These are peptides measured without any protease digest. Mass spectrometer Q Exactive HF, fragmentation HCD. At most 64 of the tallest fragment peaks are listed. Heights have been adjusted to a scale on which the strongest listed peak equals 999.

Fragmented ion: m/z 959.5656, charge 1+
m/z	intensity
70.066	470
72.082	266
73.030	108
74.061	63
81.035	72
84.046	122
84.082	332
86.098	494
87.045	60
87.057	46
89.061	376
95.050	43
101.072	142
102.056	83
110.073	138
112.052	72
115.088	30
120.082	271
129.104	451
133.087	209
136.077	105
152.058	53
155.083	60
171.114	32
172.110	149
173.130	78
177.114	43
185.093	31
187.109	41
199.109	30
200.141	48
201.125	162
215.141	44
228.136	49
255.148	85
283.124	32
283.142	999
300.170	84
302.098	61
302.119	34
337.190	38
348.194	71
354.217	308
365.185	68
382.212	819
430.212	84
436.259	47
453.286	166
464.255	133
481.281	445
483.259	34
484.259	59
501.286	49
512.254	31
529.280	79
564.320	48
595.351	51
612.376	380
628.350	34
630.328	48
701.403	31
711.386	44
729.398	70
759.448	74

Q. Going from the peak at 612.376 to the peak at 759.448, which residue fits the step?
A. gap=147.072; residue=phenylalanine (F); residue mass=147.068

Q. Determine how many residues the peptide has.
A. 9 residues.

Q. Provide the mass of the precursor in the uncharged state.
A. (m/z − 1.00728) × 1 = 958.558 Da.

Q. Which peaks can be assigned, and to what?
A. y6 (612.376), y7 +F (759.448), b2 +SL (201.125), b3 +F (348.194), b6 +PGQ (630.328), b7 +V (729.398), y6-NH3 (595.351), b5-H2O (484.259), b7-H2O (711.386), a2 (173.130), a7 (701.403), PGQ internal (283.142), PGQV internal (382.212), FPGQ internal (430.212), PGQVV internal (481.281), imm(P) (70.066), imm(V) (72.082), imm(Q-NH3) (84.046), imm(L/I) (86.098), imm(Q) (101.072), imm(F) (120.082)

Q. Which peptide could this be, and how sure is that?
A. SLFPGQVVI 99%

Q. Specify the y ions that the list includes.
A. y6 and y7.

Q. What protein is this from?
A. DNA polymerase alpha subunit B (POLA2, Q14181), residues 295 to 303.

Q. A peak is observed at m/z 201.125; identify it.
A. m/z 201.125 corresponds to b2, i.e. the first 2 residues (SL), charge 1+.

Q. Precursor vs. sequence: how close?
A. Referenced to the computed m/z of 959.5560, the error is +10.0 ppm.